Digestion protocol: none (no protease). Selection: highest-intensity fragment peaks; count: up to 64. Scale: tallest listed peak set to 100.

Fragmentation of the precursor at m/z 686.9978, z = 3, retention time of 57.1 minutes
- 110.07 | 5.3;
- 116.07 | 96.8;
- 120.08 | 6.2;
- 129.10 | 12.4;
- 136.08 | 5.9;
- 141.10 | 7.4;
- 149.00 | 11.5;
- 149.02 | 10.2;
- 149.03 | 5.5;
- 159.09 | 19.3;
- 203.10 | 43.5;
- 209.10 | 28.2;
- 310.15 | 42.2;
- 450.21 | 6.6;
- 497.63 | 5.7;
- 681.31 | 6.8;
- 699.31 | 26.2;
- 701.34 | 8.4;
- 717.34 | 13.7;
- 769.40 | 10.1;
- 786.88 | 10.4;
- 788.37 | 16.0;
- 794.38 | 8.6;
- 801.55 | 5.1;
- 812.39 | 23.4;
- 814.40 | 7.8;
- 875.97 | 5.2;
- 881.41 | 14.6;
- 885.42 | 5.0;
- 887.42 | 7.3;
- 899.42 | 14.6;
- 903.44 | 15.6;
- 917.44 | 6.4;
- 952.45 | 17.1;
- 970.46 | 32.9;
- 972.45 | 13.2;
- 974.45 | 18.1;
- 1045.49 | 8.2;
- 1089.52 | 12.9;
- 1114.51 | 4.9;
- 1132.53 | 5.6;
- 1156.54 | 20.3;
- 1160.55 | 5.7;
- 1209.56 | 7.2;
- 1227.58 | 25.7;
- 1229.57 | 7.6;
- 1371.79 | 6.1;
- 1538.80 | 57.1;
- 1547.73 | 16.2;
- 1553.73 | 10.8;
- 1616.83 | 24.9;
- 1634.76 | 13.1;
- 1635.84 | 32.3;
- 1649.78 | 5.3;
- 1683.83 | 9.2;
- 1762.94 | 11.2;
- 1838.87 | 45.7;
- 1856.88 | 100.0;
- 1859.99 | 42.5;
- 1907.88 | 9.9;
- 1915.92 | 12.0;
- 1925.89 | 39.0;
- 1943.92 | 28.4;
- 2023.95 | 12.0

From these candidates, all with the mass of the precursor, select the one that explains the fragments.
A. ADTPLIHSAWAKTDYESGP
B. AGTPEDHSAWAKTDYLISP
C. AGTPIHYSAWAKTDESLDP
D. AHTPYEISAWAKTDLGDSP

Choice D (AHTPYEISAWAKTDLGDSP). Count the b and y ions that match: 3 for A, 5 for B, 3 for C and 17 for D.

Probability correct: 99%
Marked peaks:
- 110.07: imm H
- 116.07: y1
- 136.08: imm Y
- 159.09: imm W
- 203.10: y2
- 209.10: b2
- 310.15: b3
- 450.21: b8^2
- 699.31: b6
- 794.38: b7-H2O
- 812.39: b7
- 881.41: b8-H2O
- 899.42: b8
- 903.44: y9
- 952.45: b9-H2O
- 970.46: b9
- 972.45: b18^2
- 1089.52: y10
- 1156.54: b10
- 1160.55: y11
- 1209.56: b11-H2O
- 1227.58: b11
- 1229.57: y12-H2O
- 1553.73: b14-H2O
- 1634.76: y15-H2O
- 1838.87: b17-H2O
- 1856.88: b17
- 1915.92: a18
- 1925.89: b18-H2O
- 1943.92: b18